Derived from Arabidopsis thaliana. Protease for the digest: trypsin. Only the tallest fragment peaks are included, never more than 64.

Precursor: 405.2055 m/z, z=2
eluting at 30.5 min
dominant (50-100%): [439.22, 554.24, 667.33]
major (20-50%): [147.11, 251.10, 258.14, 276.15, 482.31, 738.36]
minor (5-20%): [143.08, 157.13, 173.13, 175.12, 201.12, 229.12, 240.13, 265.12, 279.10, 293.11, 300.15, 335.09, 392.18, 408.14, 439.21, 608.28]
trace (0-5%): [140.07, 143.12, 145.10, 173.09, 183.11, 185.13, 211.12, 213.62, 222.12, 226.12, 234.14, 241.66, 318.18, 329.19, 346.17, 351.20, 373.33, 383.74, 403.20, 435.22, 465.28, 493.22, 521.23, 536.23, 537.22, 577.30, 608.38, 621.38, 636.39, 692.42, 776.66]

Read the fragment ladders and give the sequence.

With m/z 405.2055 and charge 2+, the precursor has a neutral mass of 808.396 Da.

Starting from water plus a proton (19.018), the y series reads from the C-terminus:
y1 147.11: +128.09 = K
y2 276.15: +129.04 = E
y3 439.22: +163.07 = Y
y4 554.24: +115.02 = D
y5 667.33: +113.09 = L/I
y6 738.36: +71.03 = A
The last y ion falls 71.04 short of MH+, which corresponds to A

Answer: the peptide is AAIDYEK, with calculated mass 808.397 Da. These steps cannot tell L from I.

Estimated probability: 99%
Peaks accounted for:
mz,ion
554.24,y4
667.33,y5
439.22,y3
738.36,y6
251.10,int DY-28
276.15,y2
258.14,y2-18
147.11,y1
143.08,b2
279.10,int DY
392.18,int IDY
229.12,int ID
293.11,int YE
157.13,int AI-28
265.12,int YE-28
300.15,int AID
408.14,int DYE
201.12,int ID-28
536.23,y4-18
521.23,int IDYE
185.13,int AI
537.22,y4-17